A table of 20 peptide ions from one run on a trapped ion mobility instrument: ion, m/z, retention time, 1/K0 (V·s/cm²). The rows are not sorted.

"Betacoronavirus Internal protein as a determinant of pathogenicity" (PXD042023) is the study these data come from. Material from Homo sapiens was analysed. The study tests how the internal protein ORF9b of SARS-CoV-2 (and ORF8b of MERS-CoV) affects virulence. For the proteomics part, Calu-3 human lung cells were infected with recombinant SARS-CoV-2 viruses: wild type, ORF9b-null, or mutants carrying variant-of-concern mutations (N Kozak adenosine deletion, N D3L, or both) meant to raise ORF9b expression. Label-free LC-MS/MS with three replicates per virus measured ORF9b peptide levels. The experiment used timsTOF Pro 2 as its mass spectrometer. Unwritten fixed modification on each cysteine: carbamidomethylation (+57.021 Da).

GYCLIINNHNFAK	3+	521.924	31.3	0.817
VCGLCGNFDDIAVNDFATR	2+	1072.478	44.9	1.207
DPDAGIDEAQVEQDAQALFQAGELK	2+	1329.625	52.3	1.348
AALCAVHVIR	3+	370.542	22.3	0.741
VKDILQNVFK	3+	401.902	35.0	0.755
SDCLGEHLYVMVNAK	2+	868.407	36.5	1.108
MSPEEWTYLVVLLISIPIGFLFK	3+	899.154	58.7	1.120
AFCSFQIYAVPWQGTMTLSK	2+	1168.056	51.2	1.302
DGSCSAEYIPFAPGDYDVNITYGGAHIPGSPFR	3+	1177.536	50.3	1.123
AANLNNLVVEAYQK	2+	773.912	37.4	1.041
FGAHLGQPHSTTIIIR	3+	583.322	27.2	0.843
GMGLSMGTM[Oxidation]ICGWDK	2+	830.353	40.7	1.084
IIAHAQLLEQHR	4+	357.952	18.3	0.721
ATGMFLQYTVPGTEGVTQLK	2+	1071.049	45.6	1.221
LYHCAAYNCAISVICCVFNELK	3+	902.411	54.5	1.015
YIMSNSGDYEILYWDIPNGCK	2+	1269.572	49.5	1.274
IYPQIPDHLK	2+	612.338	29.0	0.949
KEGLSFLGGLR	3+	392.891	35.0	0.698
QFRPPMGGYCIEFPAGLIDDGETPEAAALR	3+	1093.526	50.1	1.081
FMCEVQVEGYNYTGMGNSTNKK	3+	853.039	34.7	1.052